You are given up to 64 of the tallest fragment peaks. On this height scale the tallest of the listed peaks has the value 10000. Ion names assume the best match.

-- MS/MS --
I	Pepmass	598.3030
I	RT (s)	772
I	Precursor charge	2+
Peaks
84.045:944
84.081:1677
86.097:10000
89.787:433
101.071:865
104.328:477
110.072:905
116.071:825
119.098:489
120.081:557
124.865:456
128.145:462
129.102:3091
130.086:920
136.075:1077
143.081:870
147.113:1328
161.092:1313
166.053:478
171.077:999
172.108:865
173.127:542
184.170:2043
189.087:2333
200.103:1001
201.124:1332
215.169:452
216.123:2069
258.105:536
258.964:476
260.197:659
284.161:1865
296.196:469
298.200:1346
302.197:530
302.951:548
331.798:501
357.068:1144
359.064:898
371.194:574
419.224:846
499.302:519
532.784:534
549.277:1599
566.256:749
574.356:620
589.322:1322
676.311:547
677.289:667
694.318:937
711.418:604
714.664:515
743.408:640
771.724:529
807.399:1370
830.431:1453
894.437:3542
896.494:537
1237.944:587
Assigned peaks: 147.113 = y1, 419.224 = y4, 566.256 = y5, 694.318 = y6, 807.399 = y7, 894.437 = y8, 189.087 = b2, 129.102 = y1-H2O, 130.086 = y1-NH3, 676.311 = y6-H2O, 677.289 = y6-NH3, 743.408 = y7-CH4SO, 830.431 = y8-CH4SO, 171.077 = b2-H2O, 284.161 = b3-H2O, 371.194 = b4-H2O, 161.092 = a2, 173.127 = int IS-CO, 201.124 = int IS, 84.045 = Imm-Q-NH3, 84.081 = Imm-K-NH3, 86.097 = Imm-L/I, 101.071 = Imm-Q
Call: STISLQM[Oxidation]GTNK
Assignment confidence: 99%
Mods: oxidation on M7
Chemical formula: C48H86N14O19S
Bonds covered: 7 of 10
Residues whose order the peaks leave open: S1-T2, G8-N10

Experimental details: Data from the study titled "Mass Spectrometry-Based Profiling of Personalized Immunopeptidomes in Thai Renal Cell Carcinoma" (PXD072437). The sample material stems from Homo sapiens. Sample conditions: material: kidney tumour tissue; clinical group: renal cell carcinoma; extract: HLA class I immunopeptides (W6/32 immunoprecipitation); fraction: 1. Peptides analyzed as is, no protease digest. What were the spectra measured on? Q Exactive HF.